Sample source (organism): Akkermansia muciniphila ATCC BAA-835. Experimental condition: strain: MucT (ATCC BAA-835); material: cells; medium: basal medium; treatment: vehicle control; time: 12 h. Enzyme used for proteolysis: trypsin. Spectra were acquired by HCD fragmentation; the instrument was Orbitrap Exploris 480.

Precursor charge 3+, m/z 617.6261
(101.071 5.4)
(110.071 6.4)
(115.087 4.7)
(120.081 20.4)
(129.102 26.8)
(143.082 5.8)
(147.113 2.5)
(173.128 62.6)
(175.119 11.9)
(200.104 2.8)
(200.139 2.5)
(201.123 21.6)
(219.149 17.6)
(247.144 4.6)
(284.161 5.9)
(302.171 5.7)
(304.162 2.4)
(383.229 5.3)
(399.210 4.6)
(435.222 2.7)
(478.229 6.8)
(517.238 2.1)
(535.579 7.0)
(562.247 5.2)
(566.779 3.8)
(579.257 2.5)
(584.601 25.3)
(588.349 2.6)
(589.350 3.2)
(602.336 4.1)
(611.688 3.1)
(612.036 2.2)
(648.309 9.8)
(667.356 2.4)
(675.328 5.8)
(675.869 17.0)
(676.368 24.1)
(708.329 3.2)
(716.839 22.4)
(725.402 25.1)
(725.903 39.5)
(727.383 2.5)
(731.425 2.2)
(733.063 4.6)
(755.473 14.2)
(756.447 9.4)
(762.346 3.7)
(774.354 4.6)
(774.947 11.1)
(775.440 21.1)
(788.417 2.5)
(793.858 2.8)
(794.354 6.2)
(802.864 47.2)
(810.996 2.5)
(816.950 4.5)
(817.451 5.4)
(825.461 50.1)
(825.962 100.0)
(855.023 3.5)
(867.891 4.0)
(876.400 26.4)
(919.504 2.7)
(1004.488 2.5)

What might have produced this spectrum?
* VFGDHYVRDFSEHSR	0.99

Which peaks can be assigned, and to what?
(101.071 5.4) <unknown>
(110.071 6.4) <immonium H>
(115.087 4.7) <unknown>
(120.081 20.4) <immonium F>
(129.102 26.8) <unknown>
(143.082 5.8) <unknown>
(147.113 2.5) <unknown>
(173.128 62.6) <unknown>
(175.119 11.9) <y1>
(200.104 2.8) <unknown>
(200.139 2.5) <unknown>
(201.123 21.6) <unknown>
(219.149 17.6) <a2>
(247.144 4.6) <b2>
(284.161 5.9) <unknown>
(302.171 5.7) <unknown>
(304.162 2.4) <b3>
(383.229 5.3) <unknown>
(399.210 4.6) <y3>
(435.222 2.7) <unknown>
(478.229 6.8) <unknown>
(517.238 2.1) <unknown>
(535.579 7.0) <y13 3+>
(562.247 5.2) <unknown>
(566.779 3.8) <y9 2+>
(579.257 2.5) <unknown>
(584.601 25.3) <y14 3+>
(588.349 2.6) <unknown>
(589.350 3.2) <unknown>
(602.336 4.1) <unknown>
(611.688 3.1) <unknown>
(612.036 2.2) <unknown>
(648.309 9.8) <y10 2+>
(667.356 2.4) <unknown>
(675.328 5.8) <unknown>
(675.869 17.0) <unknown>
(676.368 24.1) <unknown>
(708.329 3.2) <y11-NH3 2+>
(716.839 22.4) <y11 2+>
(725.402 25.1) <unknown>
(725.903 39.5) <unknown>
(727.383 2.5) <unknown>
(731.425 2.2) <unknown>
(733.063 4.6) <unknown>
(755.473 14.2) <unknown>
(756.447 9.4) <unknown>
(762.346 3.7) <y6>
(774.354 4.6) <y12 2+>
(774.947 11.1) <unknown>
(775.440 21.1) <unknown>
(788.417 2.5) <unknown>
(793.858 2.8) <y13-H2O 2+>
(794.354 6.2) <y13-NH3 2+>
(802.864 47.2) <y13 2+>
(810.996 2.5) <unknown>
(816.950 4.5) <unknown>
(817.451 5.4) <unknown>
(825.461 50.1) <unknown>
(825.962 100.0) <unknown>
(855.023 3.5) <unknown>
(867.891 4.0) <y14-NH3 2+>
(876.400 26.4) <y14 2+>
(919.504 2.7) <unknown>
(1004.488 2.5) <unknown>
Probably mixed in: TVTVVFQRYPAGVKER, 3+, precursor 617.35. Ions: b2 201.123, b3 302.171, y5 588.349, b7 775.440, y8 919.504